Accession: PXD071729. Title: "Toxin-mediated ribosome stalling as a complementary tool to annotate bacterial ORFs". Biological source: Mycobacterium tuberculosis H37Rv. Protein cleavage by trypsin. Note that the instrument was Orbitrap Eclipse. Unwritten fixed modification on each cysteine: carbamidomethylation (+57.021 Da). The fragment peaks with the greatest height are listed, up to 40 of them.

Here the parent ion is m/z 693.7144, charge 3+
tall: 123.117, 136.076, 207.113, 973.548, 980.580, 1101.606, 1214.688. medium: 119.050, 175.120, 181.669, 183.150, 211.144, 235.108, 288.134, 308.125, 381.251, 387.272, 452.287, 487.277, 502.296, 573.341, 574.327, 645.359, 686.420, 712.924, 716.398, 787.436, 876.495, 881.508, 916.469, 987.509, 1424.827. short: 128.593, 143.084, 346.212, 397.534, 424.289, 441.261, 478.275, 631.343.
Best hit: AYSGYIPILGAPW[+3.9949]LADLVR
Estimated probability: 0.90
Elemental formula: C99H151N23O26; Mass error: +0.6 ppm; Share of listed intensity explained: 69%; Bond coverage: 11 of 18; Protein: Probable multifunctional mycocerosic acid synthase membrane-associated Mas (mas, I6Y231); Protein positions: 1976-1994; Taxon: Mycobacterium tuberculosis; Measured neutral mass: 2078.121 Da; Residues whose order the peaks leave open: A1-Y2, S3-I6, P7-I8, G10-A11, L17-V18
Fragment assignments: 973.548: y(8), 1101.606: y(10), 207.113: a(2), 136.076: Imm-Y, 1214.688: y(11), 573.341: y(5), 686.420: y(6), 487.277: y(8)^2, 1424.827: y(13), 308.125: int(YSG), 183.150: int(IP-CO), 876.495: y(7), 211.144: int(IP), 288.134: int(PW[+3.9949]), 452.287: int(PILGA), 235.108: b(2), 381.251: int(PILG), 712.924: y(13)^2, 502.296: y(4), 387.272: y(3), 175.120: y(1), 478.275: y(8)-H2O^2